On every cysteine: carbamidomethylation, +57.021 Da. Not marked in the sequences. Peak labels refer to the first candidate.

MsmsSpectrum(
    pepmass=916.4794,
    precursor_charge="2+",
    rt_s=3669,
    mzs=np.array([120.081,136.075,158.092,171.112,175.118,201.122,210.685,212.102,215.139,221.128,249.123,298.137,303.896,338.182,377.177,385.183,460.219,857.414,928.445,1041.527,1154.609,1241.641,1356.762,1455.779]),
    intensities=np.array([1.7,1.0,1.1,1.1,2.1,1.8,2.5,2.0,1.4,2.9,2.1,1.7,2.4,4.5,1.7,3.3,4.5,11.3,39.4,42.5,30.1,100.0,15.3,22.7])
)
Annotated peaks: imm. F (120.08), imm. Y (136.08), y1-NH3 (158.09), y1 (175.12), int(IS) (201.12), int(TI) (215.14), a2 (221.13), b2 (249.12), y2 (338.18), b3 (377.18), b4-H2O (460.22), y6 (857.41), y7 (928.45), y8 (1041.53), y9 (1154.61), y10 (1241.64), y12 (1455.78)
Peptide candidates:
* TFQTISLLAYLNEYR: 0.99
Modifications: none; Theoretical neutral mass: 1830.9516 Da; Mass error: -4.0 ppm; Matched intensity: 91%; Bonds covered: 9 of 14; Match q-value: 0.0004; Protein: Uncharacterized protein (PPAR00522_LOCUS17364, A0A7S0YKU7); Measured neutral mass: 1830.944 Da; Order not fixed by the main ion series: T1-F2, T4-I5, Y10-E13

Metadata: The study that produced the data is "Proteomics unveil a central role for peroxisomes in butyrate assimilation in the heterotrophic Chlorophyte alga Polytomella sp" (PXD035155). The origin of the sample is Polytomella sp. SAG 198.80. Experimental condition: strain: SAG 198.80; material: cells; medium: HAP medium with acetate (1 gC/L); time: exponential growth phase. The protease here was trypsin. Which instrument? Q Exactive HF.